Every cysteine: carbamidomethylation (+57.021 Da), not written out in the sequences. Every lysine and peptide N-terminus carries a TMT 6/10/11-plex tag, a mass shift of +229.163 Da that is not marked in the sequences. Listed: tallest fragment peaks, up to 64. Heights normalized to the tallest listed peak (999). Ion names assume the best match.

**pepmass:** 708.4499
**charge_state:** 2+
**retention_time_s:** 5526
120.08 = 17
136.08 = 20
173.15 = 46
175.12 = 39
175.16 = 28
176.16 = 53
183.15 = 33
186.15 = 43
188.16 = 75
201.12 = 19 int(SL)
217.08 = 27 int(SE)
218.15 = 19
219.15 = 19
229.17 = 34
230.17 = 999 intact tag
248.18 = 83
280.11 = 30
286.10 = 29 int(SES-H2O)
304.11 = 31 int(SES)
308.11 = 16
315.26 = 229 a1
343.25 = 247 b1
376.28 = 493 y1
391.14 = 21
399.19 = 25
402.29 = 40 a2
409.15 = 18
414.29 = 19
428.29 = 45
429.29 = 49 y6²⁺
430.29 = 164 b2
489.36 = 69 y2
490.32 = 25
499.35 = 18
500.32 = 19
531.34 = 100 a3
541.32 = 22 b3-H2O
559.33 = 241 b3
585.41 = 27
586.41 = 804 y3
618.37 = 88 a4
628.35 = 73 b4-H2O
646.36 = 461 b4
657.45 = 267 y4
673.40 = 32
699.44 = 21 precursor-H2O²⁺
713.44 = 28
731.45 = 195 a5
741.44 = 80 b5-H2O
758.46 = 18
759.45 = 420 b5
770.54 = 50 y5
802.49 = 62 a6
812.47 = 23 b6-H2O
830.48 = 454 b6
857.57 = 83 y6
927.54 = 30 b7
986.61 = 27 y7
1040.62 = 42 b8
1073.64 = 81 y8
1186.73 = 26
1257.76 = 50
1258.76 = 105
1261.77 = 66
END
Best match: LSESLAPIK (prob. 0.99)
Calculated monoisotopic mass: 1414.8801 Da
Organism: Mus musculus
Neutral mass: 1414.885 Da
Residues whose order the peaks leave open: none

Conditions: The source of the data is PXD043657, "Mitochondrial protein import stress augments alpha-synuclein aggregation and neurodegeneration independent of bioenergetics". Organism: Mus musculus. Conditions of this sample: material: spinal cord, Triton X-100 insoluble fraction; extract: 0.5% Triton X-100 insoluble fraction. The proteins underwent trypsin digestion. Instrument for these spectra: Orbitrap Fusion Lumos.